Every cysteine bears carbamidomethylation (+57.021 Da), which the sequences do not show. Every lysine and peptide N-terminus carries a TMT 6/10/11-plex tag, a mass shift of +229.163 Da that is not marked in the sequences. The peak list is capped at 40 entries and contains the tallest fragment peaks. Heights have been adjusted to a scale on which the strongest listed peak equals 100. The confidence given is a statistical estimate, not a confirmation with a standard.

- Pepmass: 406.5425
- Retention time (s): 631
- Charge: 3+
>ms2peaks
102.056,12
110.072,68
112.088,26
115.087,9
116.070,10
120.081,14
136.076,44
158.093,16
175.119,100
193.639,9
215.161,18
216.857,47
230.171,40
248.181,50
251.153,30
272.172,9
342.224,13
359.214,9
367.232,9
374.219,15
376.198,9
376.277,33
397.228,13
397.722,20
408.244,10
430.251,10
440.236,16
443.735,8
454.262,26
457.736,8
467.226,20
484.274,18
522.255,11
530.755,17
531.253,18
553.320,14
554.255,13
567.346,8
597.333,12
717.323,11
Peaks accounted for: 175.119 = y1 +R, 467.226 = y3 +YE, 554.255 = y4 +S, 717.323 = y5 +Y, 193.639 = b1++ +R, 251.153 = b2++ +D, 376.198 = b4++ +YS, 457.736 = b5++ +Y, 522.255 = b6++ +E, 158.093 = y1-NH3, 484.274 = b2-NH3, 102.056 = immonium E, 112.088 = immonium R-NH3, 136.076 = immonium Y, 230.171 = cleaved tag
Peptide candidates:
- RDYSYER (high, 99%)
Modifications: only the fixed ones
Formula: C50[13C]4H81N14[15N]O17
Error: +1.4 ppm
Backbone bonds with an ion: 6 of 6
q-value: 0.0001
Residues the ladder does not order: none

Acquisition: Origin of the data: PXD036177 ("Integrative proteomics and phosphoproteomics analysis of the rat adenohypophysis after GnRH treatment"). Species sampled: Rattus norvegicus. The sample: material: adenohypophysis; multiplexed conditions: negative control and GnRH (gonadorelin) treated. Cleaved with trypsin. Instrument used: Q Exactive HF. Fragmentation used: HCD.